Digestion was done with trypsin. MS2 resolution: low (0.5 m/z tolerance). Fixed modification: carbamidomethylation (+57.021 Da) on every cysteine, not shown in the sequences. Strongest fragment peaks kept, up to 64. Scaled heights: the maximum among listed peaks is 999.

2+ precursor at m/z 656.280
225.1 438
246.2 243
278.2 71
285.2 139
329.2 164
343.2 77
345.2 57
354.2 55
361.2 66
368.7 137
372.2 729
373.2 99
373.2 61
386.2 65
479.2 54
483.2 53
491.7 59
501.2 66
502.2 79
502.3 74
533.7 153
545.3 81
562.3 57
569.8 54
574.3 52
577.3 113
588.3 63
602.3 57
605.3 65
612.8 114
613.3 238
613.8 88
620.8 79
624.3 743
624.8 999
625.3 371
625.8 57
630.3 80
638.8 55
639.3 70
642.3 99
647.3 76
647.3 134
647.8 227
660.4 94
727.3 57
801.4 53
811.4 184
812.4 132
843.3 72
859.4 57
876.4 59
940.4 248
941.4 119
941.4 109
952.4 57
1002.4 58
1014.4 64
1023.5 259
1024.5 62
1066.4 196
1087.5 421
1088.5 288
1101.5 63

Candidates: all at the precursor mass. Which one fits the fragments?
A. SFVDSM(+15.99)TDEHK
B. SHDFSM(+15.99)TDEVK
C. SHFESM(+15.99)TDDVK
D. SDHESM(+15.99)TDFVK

Best fit: C
Matched fragment ions of the b and y series: 1 for A, 8 for B, 13 for C and 6 for D.

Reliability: 99%
Fragment annotation:
ion	m/z
b(3)	372.2
b(2)	225.1
y(9)	1087.5
y(9) M+1	1088.5
y(8)	940.4
y(2)	246.2
b(9)	1066.4
y(7)	811.4
b(9)^2	533.7
precursor-18^2	647.3
y(8) M+1	941.4
y(10)^2	612.8
y(5)	577.3
b(3) M+1	373.2
y(3)-18	343.2
y(3)	361.2
b(4)	501.2
b(5)	588.3
b(3)-18	354.2
b(4)-18	483.2